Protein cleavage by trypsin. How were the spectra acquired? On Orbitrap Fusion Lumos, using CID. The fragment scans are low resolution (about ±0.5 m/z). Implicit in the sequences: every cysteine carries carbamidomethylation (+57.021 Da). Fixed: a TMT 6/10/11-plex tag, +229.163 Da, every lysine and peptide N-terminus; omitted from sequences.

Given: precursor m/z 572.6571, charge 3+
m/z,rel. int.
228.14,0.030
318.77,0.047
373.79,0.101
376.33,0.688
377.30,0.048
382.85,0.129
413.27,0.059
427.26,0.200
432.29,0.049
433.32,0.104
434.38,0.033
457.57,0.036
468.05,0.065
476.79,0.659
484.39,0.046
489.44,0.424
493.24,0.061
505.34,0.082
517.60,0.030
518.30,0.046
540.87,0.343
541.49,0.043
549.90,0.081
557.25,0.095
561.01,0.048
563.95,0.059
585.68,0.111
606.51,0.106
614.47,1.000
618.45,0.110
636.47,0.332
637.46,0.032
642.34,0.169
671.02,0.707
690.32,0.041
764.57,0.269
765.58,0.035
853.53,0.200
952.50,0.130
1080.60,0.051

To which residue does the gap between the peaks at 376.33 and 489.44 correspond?
The gap amounts to 113.11; the matching residue is leucine or isoleucine (L/I) at residue mass 113.08.

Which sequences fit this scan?
SMQNYVQFLK
Certainty: 99%

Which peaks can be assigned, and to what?
318.77: y3²⁺
376.33: y1
377.30: y1 M+1
382.85: y4²⁺
427.26: b5²⁺
432.29: y5²⁺
476.79: b6²⁺
489.44: y2
540.87: b7²⁺
614.47: b8²⁺
618.45: y3-H2O
636.47: y3
637.46: y3 M+1
671.02: b9²⁺
690.32: b4
764.57: y4
765.58: y4 M+1
853.53: b5
952.50: b6
1080.60: b7

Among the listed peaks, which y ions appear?
y1, y2, y3, y4 and y5.

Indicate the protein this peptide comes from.
Outer dense fiber protein 2 (ODF2, Q5BJF6), residues 792 to 801.

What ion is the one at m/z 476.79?
The peak at m/z 476.79 belongs to b6²⁺, i.e. the first 6 residues (SMQNYV), charge 2+.